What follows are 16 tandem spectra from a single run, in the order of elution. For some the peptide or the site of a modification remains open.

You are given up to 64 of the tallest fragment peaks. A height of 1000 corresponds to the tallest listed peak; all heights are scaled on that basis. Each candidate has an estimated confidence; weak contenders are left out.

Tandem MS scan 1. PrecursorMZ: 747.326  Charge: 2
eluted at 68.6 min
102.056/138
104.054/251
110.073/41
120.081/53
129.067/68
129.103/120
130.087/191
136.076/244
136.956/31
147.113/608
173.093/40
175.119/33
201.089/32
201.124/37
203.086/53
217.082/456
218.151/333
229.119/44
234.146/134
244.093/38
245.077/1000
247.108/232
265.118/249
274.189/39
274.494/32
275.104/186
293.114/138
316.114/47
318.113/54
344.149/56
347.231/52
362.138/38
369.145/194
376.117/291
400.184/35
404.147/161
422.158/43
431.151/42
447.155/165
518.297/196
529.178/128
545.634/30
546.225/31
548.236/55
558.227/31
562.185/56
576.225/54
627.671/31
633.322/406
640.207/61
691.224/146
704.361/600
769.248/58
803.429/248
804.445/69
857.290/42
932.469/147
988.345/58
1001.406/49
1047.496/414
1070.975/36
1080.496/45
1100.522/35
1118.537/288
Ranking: {"DEMADEVAN(deam)GNLSK": "99%"}
Mods: deamidation on N9; Share of listed intensity explained: 68%; Cleavages seen: 11 of 13; Neutral mass: 1492.637 Da
Peak labels: y1 = 147.113 | y2 = 234.146 | y3 = 347.231 | y5 = 518.297 | y6 = 633.322 | y7 = 704.361 | y8 = 803.429 | y9 = 932.469 | y10 = 1047.496 | y11 = 1118.537 | b2 = 245.077 | b3 = 376.117 | b4 = 447.155 | b5 = 562.185 | b6 = 691.224 | y1-H2O = 129.103 | y1-NH3 = 130.087 | y11-H2O = 1100.522 | a2 = 217.082 | LS internal = 201.124 | MA internal = 203.086 | EV internal = 229.119 | AN(deam)G internal = 244.093 | ADE internal = 316.114 | MAD internal = 318.113 | DEV internal = 344.149 | N(deam)GNL internal = 400.184 | immonium E = 102.056 | immonium M = 104.054

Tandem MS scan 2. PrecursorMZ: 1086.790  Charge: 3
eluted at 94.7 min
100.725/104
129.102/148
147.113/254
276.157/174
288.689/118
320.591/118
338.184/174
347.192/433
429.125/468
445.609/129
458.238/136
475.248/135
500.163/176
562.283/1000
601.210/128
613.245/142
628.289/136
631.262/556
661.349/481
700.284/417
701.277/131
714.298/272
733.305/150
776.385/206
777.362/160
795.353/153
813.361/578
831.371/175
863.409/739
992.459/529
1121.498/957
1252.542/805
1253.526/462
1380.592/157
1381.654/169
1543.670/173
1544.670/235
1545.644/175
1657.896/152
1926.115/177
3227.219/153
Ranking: {"ESDDALTVNEETSEENNQMEESDVSQAEK as its M+1 isotope": "90%"}
Mods: none; Share of listed intensity explained: 69%; Cleavages seen: 14 of 28; Neutral mass: 3257.348 Da (M+1 peak)
Peak labels: y1 = 147.113 | y2 = 276.157 | y3 = 347.192 | y4 = 475.248 | y5 = 562.283 | y6 = 661.349 | y7 = 776.385 | y8 = 863.409 | y9 = 992.459 | y10 = 1121.498 | y11 = 1252.542 | y12 = 1380.592 | b6 = 631.262 | b8 = 831.371 | y1-H2O = 129.102 | b4-H2O = 429.125 | b5-H2O = 500.163 | b6-H2O = 613.245 | b7-H2O = 714.298 | b8-H2O = 813.361

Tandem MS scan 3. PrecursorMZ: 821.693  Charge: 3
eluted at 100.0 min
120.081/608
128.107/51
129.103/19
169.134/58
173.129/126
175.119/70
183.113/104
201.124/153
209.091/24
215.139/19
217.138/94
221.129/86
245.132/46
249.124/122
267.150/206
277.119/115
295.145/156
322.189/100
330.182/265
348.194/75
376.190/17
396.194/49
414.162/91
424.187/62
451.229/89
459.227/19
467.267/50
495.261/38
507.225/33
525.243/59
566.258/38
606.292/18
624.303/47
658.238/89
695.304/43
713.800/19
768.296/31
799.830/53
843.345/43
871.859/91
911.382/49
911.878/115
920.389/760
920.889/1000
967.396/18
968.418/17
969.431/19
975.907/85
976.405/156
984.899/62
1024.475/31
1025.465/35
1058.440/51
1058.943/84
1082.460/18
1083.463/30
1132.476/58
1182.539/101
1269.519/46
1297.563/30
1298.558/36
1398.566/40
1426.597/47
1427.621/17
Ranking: {"VTFFEPGSGDEN(deam)GTSNKEDEFR": "99%"}
Mods: deamidation on N12; Share of listed intensity explained: 87%; Cleavages seen: 16 of 21; Neutral mass: 2462.057 Da
Peak labels: y1 = 175.119 | y2 = 322.189 | y3 = 451.229 | y4 = 566.258 | y5 = 695.304 | y8 = 1024.475 | y10 = 1182.539 | y11 = 1297.563 | y12 = 1426.597 | y12++ = 713.800 | y14++ = 799.830 | y15++ = 843.345 | y16++ = 871.859 | y17++ = 920.389 | y18++ = 984.899 | y19++ = 1058.440 | b2 = 201.124 | b3 = 348.194 | b4 = 495.261 | b5 = 624.303 | y17-H2O++ = 911.382 | y17-NH3++ = 911.878 | y18-H2O++ = 975.907 | y18-NH3++ = 976.405 | b2-H2O = 183.113 | b3-H2O = 330.182 | b5-H2O = 606.292 | a2 = 173.129 | a4 = 467.267 | TF-CO internal = 221.129 | TF internal = 249.124 | FF-CO internal = 267.150 | FE internal = 277.119 | FF internal = 295.145 | TFF internal = 396.194 | PGSGD internal = 414.162 | FFE internal = 424.187 | immonium F = 120.081 | y17++ isotope = 920.889 | y19++ isotope = 1058.943 | y11 isotope = 1298.558

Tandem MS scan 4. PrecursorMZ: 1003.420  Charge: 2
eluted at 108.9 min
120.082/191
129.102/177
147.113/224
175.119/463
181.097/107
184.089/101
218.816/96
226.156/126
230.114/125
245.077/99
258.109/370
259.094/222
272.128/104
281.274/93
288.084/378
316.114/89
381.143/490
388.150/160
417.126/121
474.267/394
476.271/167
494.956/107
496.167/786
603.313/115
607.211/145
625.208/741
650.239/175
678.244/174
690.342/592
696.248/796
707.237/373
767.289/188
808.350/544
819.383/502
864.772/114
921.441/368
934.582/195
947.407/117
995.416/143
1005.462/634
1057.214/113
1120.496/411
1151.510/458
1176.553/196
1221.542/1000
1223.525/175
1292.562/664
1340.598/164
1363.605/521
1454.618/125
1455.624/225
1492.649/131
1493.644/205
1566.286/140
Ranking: {"EPN(deam)GDEAATDWESEGLER": "99%"}
Mods: deamidation on N3; Share of listed intensity explained: 60%; Cleavages seen: 11 of 17; Neutral mass: 2004.825 Da
Peak labels: y1 = 175.119 | y4 = 474.267 | y5 = 603.313 | y6 = 690.342 | y7 = 819.383 | y8 = 1005.462 | y9 = 1120.496 | y10 = 1221.542 | y11 = 1292.562 | y12 = 1363.605 | y13 = 1492.649 | b4-H2O = 381.143 | b5-H2O = 496.167 | b6-H2O = 625.208 | b7-H2O = 696.248 | b8-H2O = 767.289 | DE internal = 245.077 | N(deam)GD internal = 288.084 | DEA internal = 316.114 | N(deam)GDE internal = 417.126 | y13 isotope = 1493.644

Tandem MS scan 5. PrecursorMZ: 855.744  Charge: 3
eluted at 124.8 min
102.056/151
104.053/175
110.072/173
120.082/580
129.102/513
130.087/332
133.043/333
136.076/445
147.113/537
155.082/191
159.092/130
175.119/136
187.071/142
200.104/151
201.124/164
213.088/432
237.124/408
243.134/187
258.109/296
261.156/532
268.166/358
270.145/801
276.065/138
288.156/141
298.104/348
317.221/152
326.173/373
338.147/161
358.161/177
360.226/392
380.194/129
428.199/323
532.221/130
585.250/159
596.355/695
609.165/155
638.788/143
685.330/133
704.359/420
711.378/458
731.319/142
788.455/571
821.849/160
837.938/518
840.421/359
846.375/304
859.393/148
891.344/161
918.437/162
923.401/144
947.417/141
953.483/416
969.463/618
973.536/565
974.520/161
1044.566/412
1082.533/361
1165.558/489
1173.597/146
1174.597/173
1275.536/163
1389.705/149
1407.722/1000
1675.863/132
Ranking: {"SSIEDAQC(cam)PGLPDLIEEN(deam)HVVNK": "99%"}
Mods: carbamidomethylation on C8 and deamidation on N18; Share of listed intensity explained: 60%; Cleavages seen: 13 of 22; Neutral mass: 2564.210 Da
Peak labels: y1 = 147.113 | y2 = 261.156 | y3 = 360.226 | y5 = 596.355 | y6 = 711.378 | y7 = 840.421 | y8 = 969.463 | y9 = 1082.533 | y12 = 1407.722 | y12++ = 704.359 | y15++ = 837.938 | b3 = 288.156 | b5 = 532.221 | b7 = 731.319 | b8 = 891.344 | y1-H2O = 129.102 | y1-NH3 = 130.087 | y12-H2O = 1389.705 | b3-H2O = 270.145 | b6-H2O = 585.250 | PG internal = 155.082 | DA internal = 187.071 | AQ internal = 200.104 | SI internal = 201.124 | PD internal = 213.088 | IE internal = 243.134 | PGL internal = 268.166 | LPD internal = 326.173 | IED internal = 358.161 | C(cam)PGL internal = 428.199 | immonium E = 102.056 | immonium H = 110.072 | immonium C(cam) = 133.043

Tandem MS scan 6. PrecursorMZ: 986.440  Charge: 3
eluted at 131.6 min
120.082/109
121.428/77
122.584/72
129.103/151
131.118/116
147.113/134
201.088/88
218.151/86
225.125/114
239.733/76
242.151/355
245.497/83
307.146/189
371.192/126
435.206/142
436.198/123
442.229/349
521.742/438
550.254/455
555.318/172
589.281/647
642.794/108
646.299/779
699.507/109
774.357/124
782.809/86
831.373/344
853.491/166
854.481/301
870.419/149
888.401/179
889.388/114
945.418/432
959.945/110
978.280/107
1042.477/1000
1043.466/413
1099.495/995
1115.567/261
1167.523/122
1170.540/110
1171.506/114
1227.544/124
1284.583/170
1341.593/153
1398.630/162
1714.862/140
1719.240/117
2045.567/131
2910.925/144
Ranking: {"LQEALDAEMLEDEAGGGGAGPGGAC(cam)KAEPR as its M+1 isotope": "60%", "another sequence or form": "40%"}
Neutral mass: 2956.298 Da (M+1 peak)
Peak labels: y16 = 1398.630 | b2 = 242.151 | b3 = 371.192 | b4 = 442.229 | b5 = 555.318 | b8 = 870.419 | y23-H2O++ = 1099.495 | y27-H2O++ = 1284.583 | b2-NH3 = 225.125 | b12-NH3 = 1341.593

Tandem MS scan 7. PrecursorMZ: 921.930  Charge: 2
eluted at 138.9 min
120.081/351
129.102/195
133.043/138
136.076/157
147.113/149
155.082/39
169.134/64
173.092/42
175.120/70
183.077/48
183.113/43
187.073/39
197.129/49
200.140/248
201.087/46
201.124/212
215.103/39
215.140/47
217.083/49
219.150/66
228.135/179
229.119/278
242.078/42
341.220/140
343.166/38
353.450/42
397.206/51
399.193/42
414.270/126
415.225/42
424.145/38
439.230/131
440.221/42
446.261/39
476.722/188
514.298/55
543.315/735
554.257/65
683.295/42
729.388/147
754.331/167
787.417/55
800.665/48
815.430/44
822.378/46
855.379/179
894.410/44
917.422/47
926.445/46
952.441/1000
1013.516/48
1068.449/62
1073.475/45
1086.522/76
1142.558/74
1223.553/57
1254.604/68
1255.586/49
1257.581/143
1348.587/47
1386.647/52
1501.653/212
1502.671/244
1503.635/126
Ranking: {"N(deam)LIDEDGNNQWPEGLK": "85%", "NLIDEDGNNQWPEGLK as its M+1 isotope": "15%"}
The extra dalton could be deamidation or an isotope peak.
Mods: deamidation on N1; Share of listed intensity explained: 31%; Cleavages seen: 9 of 15; Neutral mass: 1841.845 Da
Peak labels (first sequence): y1 = 147.113 | y4 = 446.261 | y5 = 543.315 | y6 = 729.388 | y10 = 1142.558 | y11 = 1257.581 | y12 = 1386.647 | y13 = 1501.653 | b2 = 229.119 | y1-H2O = 129.102 | b6-H2O = 683.295 | a2 = 201.124 | PEGL internal = 397.206

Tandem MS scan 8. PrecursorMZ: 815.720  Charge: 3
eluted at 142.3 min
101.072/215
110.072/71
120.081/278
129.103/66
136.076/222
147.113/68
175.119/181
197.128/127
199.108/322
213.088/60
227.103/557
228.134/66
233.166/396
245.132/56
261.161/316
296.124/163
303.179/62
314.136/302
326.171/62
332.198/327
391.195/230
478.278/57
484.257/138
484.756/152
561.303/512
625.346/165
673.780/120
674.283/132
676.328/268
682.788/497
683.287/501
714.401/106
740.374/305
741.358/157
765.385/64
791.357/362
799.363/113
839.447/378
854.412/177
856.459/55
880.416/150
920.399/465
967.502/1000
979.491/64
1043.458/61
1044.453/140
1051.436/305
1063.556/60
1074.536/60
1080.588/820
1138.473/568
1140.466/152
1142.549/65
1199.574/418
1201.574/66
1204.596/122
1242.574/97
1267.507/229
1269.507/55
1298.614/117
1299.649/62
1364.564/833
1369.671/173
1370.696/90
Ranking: {"ILNHFDVQLPESMEDDGLSER as its M+1 isotope": "90%"}
Mods: none; Share of listed intensity explained: 71%; Cleavages seen: 15 of 20; Neutral mass: 2444.138 Da (M+1 peak)
Peak labels: y1 = 175.119 | y3 = 391.195 | y5 = 561.303 | y6 = 676.328 | y7 = 791.357 | y8 = 920.399 | y9 = 1051.436 | y10 = 1138.473 | y11 = 1267.507 | y12 = 1364.564 | y12++ = 682.788 | b4 = 478.278 | b5 = 625.346 | b6 = 740.374 | b7 = 839.447 | b8 = 967.502 | b8++ = 484.257 | b9 = 1080.588 | y12-H2O++ = 673.780 | y18-H2O++ = 1043.458 | b9-NH3 = 1063.556 | PE-CO internal = 199.108 | PE internal = 227.103 | LN internal = 228.134 | PES-H2O internal = 296.124 | PES internal = 314.136 | immonium Q = 101.072 | immonium H = 110.072 | immonium F = 120.081 | b8++ isotope = 484.756 | y12-H2O++ isotope = 674.283 | y12++ isotope = 683.287

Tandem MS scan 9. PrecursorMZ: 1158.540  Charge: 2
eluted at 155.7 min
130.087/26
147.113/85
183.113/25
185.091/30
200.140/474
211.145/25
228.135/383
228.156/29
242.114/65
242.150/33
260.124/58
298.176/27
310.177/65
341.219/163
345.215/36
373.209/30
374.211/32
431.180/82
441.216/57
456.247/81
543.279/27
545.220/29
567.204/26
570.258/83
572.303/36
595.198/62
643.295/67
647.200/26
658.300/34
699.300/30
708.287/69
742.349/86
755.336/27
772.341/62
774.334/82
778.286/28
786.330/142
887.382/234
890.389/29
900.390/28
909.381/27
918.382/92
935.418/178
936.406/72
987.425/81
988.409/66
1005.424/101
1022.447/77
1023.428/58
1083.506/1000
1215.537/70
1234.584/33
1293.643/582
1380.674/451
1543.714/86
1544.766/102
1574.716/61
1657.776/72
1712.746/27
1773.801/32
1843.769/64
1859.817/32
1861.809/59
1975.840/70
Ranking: {"NILDSDNYSPIPVTSEEMYK as its M+1 isotope": "85%", "NILDSDN(deam)YSPIPVTSEEMYK": "5%"}
The extra dalton could be deamidation or an isotope peak.
Mods: none; Share of listed intensity explained: 76%; Cleavages seen: 16 of 19; Neutral mass: 2315.065 Da (M+1 peak)
Peak labels (first sequence): y1 = 147.113 | y2 = 310.177 | y3 = 441.216 | y4 = 570.258 | y5 = 699.300 | y6 = 786.330 | y7 = 887.382 | y9 = 1083.506 | y11 = 1293.643 | y12 = 1380.674 | y13 = 1543.714 | y14 = 1657.776 | y16 = 1859.817 | b2 = 228.135 | b3 = 341.219 | b4 = 456.247 | b5 = 543.279 | b6 = 658.300 | b7 = 772.341 | b8 = 935.418 | b9 = 1022.447 | y1-NH3 = 130.087 | b8-NH3 = 918.382 | b9-NH3 = 1005.424 | b11-NH3 = 1215.537 | a2 = 200.140 | SP internal = 185.091 | PI internal = 211.145 | SPI internal = 298.176 | LDSD internal = 431.180 | PVTSEE internal = 643.295

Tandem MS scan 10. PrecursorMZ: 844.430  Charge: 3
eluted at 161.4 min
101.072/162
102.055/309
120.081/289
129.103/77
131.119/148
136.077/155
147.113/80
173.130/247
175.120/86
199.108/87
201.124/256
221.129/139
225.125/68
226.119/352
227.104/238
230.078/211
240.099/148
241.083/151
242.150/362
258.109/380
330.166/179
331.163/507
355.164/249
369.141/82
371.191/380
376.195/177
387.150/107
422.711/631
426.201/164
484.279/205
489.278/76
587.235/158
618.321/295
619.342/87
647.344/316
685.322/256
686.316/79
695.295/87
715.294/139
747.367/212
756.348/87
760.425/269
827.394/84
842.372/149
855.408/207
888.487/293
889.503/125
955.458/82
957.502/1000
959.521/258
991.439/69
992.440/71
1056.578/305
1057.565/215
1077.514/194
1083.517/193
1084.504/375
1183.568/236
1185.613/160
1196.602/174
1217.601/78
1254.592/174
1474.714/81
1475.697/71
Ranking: {"LQEIYLQAEEQEVLPEELSNR as its M+1 isotope": "90%"}
Mods: none; Share of listed intensity explained: 59%; Cleavages seen: 17 of 20; Neutral mass: 2530.268 Da (M+1 peak)
Peak labels: y1 = 175.120 | y3 = 376.195 | y4 = 489.278 | y5 = 618.321 | y6 = 747.367 | y7++ = 422.711 | y8 = 957.502 | y9 = 1056.578 | y10 = 1185.613 | b2 = 242.150 | b3 = 371.191 | b4 = 484.279 | b5 = 647.344 | b6 = 760.425 | b7 = 888.487 | b8 = 959.521 | b10 = 1217.601 | b12 = 1474.714 | y7-NH3 = 827.394 | b2-NH3 = 225.125 | a5 = 619.342 | LS-CO internal = 173.130 | PE-CO internal = 199.108 | LS internal = 201.124 | PE internal = 227.104 | QE-H2O internal = 240.099 | QE internal = 258.109 | ELS internal = 330.166 | EEQ-H2O internal = 369.141 | EEQ internal = 387.150 | immonium Q = 101.072 | immonium E = 102.055 | immonium Y = 136.077

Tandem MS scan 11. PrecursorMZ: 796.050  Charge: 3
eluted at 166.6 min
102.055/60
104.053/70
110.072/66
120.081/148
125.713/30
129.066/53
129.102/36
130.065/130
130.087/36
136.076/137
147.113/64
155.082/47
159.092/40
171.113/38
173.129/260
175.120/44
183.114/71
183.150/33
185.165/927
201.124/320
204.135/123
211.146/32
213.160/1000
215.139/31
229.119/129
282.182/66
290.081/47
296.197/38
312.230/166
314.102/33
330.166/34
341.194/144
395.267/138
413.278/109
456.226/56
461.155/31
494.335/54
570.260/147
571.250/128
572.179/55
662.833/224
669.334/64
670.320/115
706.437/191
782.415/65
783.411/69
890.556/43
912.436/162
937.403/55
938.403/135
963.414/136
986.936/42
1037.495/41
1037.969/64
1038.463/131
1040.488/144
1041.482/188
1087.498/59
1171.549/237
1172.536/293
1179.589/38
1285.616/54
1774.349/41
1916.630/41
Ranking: {"VLVTVEEDDTIMEELVDN(deam)HGK": "99%"}
Mods: deamidation on N18; Share of listed intensity explained: 66%; Cleavages seen: 14 of 20; Neutral mass: 2385.128 Da
Peak labels: y1 = 147.113 | y2 = 204.135 | y3 = 341.194 | y4 = 456.226 | y5 = 571.250 | y6 = 670.320 | y7 = 783.411 | y8 = 912.436 | y9 = 1041.482 | y10 = 1172.536 | y11 = 1285.616 | y18++ = 1037.969 | y19++ = 1087.498 | b2 = 213.160 | b3 = 312.230 | b4 = 413.278 | y1-H2O = 129.102 | y1-NH3 = 130.087 | b4-H2O = 395.267 | b5-H2O = 494.335 | a2 = 185.165 | VT-CO internal = 173.129 | VT-H2O internal = 183.114 | VT internal = 201.124 | TI internal = 215.139 | VE internal = 229.119 | TVE internal = 330.166 | EDDT internal = 461.155 | immonium E = 102.055 | immonium M = 104.053 | immonium H = 110.072 | y18++ isotope = 1038.463

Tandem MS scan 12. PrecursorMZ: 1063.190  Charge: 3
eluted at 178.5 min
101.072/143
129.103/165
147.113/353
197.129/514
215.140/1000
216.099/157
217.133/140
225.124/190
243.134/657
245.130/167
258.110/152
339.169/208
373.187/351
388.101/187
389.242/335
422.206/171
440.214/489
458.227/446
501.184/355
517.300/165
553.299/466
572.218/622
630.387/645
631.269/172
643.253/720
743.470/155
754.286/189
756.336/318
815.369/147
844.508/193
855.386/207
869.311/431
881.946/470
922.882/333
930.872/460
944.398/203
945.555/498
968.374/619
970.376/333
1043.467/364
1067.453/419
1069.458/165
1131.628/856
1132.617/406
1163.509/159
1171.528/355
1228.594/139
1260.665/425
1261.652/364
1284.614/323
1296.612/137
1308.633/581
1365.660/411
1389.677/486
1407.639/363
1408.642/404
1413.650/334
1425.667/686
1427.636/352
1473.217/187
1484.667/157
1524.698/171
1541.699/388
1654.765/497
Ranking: {"ELNTLC(cam)SELHVEPFQ(deam)EEGETTILQLEK": "70%", "ELNTLC(cam)SELHVEPFQEEGETTILQLEK as its M+1 isotope": "25%"}
Neutral mass: 3186.548 Da
Peak labels (first sequence): y1 = 147.113 | y3 = 389.242 | y4 = 517.300 | y5 = 630.387 | y6 = 743.470 | y7 = 844.508 | y8 = 945.555 | y10 = 1131.628 | y11 = 1260.665 | y15++ = 881.946 | y23++ = 1365.660 | y25++ = 1473.217 | b2 = 243.134 | b4 = 458.227 | b11 = 1296.612 | b12 = 1425.667 | y1-H2O = 129.103 | b2-H2O = 225.124 | b3-H2O = 339.169 | b4-H2O = 440.214 | b5-H2O = 553.299 | b9-NH3 = 1043.467 | b12-H2O = 1407.639 | b12-NH3 = 1408.642 | b20-H2O++ = 1163.509 | a2 = 215.140 | NT internal = 216.099 | PF-CO internal = 217.133 | PF internal = 245.130 | immonium Q = 101.072

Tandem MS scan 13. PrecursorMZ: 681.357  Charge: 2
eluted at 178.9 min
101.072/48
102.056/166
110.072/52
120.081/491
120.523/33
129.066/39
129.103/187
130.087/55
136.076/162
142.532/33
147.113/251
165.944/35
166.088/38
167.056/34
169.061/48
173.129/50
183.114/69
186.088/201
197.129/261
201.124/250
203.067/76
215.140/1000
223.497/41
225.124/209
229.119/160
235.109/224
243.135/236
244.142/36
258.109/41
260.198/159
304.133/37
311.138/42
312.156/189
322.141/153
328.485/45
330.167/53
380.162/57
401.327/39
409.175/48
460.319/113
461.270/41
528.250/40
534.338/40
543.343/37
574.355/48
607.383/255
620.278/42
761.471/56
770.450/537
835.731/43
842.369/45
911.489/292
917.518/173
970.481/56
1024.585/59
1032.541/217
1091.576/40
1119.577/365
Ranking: {"ELSN(deam)FYFSIIK": "99%"}
Mods: deamidation on N4; Share of listed intensity explained: 70%; Cleavages seen: 8 of 10; Neutral mass: 1360.699 Da
Peak labels: y1 = 147.113 | y2 = 260.198 | y4 = 460.319 | y5 = 607.383 | y6 = 770.450 | y7 = 917.518 | y8 = 1032.541 | y9 = 1119.577 | b2 = 243.135 | b3 = 330.167 | y1-H2O = 129.103 | y1-NH3 = 130.087 | b2-H2O = 225.124 | b3-H2O = 312.156 | a1 = 102.056 | a2 = 215.140 | LS-CO internal = 173.129 | LS-H2O internal = 183.114 | LS internal = 201.124 | SN(deam) internal = 203.067 | FS internal = 235.109 | FY internal = 311.138 | immonium F = 120.081 | immonium Y = 136.076

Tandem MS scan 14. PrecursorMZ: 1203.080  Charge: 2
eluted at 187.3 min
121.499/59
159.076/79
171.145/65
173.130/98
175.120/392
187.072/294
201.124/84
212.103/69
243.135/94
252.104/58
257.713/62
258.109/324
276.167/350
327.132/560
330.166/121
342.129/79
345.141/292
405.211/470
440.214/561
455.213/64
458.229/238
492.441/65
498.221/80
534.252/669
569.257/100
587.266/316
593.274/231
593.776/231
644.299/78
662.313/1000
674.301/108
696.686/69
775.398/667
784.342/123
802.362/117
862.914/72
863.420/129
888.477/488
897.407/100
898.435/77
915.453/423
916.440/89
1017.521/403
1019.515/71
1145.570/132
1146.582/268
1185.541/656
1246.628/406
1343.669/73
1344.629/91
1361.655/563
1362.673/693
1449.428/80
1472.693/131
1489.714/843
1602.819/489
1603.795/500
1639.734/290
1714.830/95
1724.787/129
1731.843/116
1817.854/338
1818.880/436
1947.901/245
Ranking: {"DAASLESQLQDTQELLQEETR as its M+1 isotope": "65%", "DAASLESQ(deam)LQDTQELLQEETR": "10%", "DAASLESQLQ(deam)DTQELLQEETR": "10%"}
Neutral mass: 2404.145 Da (M+1 peak)
Peak labels (first sequence): y1 = 175.120 | y2 = 276.167 | y3 = 405.211 | y4 = 534.252 | y5 = 662.313 | y6 = 775.398 | y7 = 888.477 | y8 = 1017.521 | y9 = 1145.570 | y10 = 1246.628 | y11 = 1361.655 | y12 = 1489.714 | y13 = 1602.819 | b2 = 187.072 | b3 = 258.109 | b4 = 345.141 | b5 = 458.229 | b6 = 587.266 | b7 = 674.301 | b8 = 802.362 | b9 = 915.453 | y5-H2O = 644.299 | y11-NH3 = 1344.629 | y12-NH3 = 1472.693 | b4-H2O = 327.132 | b5-H2O = 440.214 | b6-H2O = 569.257 | b8-H2O = 784.342 | a2 = 159.076 | SL-CO internal = 173.130 | SL internal = 201.124 | LE internal = 243.135 | SLE internal = 330.166 | y9 isotope = 1146.582

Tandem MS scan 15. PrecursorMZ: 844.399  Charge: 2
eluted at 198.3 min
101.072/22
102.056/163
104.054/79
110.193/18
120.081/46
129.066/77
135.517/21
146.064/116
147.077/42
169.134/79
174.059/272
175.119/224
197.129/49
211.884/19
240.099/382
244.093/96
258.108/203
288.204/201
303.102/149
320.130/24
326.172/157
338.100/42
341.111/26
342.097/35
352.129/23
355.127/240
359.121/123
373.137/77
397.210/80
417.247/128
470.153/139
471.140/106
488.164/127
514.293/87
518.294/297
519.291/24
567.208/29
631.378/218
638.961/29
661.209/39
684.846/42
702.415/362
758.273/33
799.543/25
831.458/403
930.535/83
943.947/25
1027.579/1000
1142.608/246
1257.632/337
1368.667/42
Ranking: {"(ac)-MEQDDPVEALTELR": "99%"}
Mods: acetylation on the N-terminus; Share of listed intensity explained: 89%; Cleavages seen: 13 of 13; Neutral mass: 1686.783 Da
Peak labels: y1 = 175.119 | y2 = 288.204 | y3 = 417.247 | y4 = 518.294 | y5 = 631.378 | y6 = 702.415 | y7 = 831.458 | y8 = 930.535 | y9 = 1027.579 | y9++ = 514.293 | y10 = 1142.608 | y11 = 1257.632 | b1 = 174.059 | b2 = 303.102 | b5 = 661.209 | b6 = 758.273 | y12-NH3 = 1368.667 | a1 = 146.064 | PV-CO internal = 169.134 | PV internal = 197.129 | EQ-H2O internal = 240.099 | QD internal = 244.093 | EQ internal = 258.108 | PVE internal = 326.172 | EQD-H2O internal = 355.127 | QDD internal = 359.121 | EQD internal = 373.137 | PVEA internal = 397.210 | EQDD internal = 488.164 | immonium Q = 101.072 | immonium E = 102.056 | immonium M = 104.054

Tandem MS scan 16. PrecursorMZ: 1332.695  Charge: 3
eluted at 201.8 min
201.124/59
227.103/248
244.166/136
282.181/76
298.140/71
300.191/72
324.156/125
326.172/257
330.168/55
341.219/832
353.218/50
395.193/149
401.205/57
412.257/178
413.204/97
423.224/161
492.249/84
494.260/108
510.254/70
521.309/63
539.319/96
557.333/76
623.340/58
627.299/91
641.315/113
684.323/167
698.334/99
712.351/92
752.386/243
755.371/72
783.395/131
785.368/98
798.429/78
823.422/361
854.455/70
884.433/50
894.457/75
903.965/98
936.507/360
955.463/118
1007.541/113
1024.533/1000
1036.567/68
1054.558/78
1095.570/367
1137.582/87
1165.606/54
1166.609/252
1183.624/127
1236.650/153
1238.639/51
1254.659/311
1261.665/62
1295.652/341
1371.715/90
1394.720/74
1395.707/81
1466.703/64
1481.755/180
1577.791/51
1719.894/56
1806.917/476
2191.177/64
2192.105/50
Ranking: {"VSIVASPEASLEAPPEVSLEALPEVSVEAAPEGSLEAPPK": "90%"}
Mods: none; Share of listed intensity explained: 70%; Cleavages seen: 16 of 39; Neutral mass: 3995.063 Da
Peak labels: y2 = 244.166 | y3 = 341.219 | y4 = 412.257 | y8 = 798.429 | y10 = 1024.533 | y11 = 1095.570 | y12 = 1166.609 | y13 = 1295.652 | y14 = 1394.720 | y15 = 1481.755 | y18 = 1806.917 | y18++ = 903.965 | y27++ = 1371.715 | b3 = 300.191 | b6 = 557.333 | b9 = 854.455 | b12 = 1183.624 | b13 = 1254.659 | b3-H2O = 282.181 | b6-H2O = 539.319 | b11-H2O = 1036.567 | b12-H2O = 1165.606 | b13-H2O = 1236.650 | SI internal = 201.124 | PE internal = 227.103 | PEA internal = 298.140 | PPE internal = 324.156 | PEV internal = 326.172 | SLE internal = 330.168 | EAPP internal = 395.193 | EASL internal = 401.205 | PEVS internal = 413.204 | PPEV internal = 423.224 | PPEVS internal = 510.254 | PPEVSL internal = 623.340 | PEASLE internal = 627.299 | PEVSVE internal = 641.315

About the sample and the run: Species of origin: Homo sapiens. Sample conditions: material: cell line. Proteins were subjected to digestion with trypsin. Dissociation method: HCD.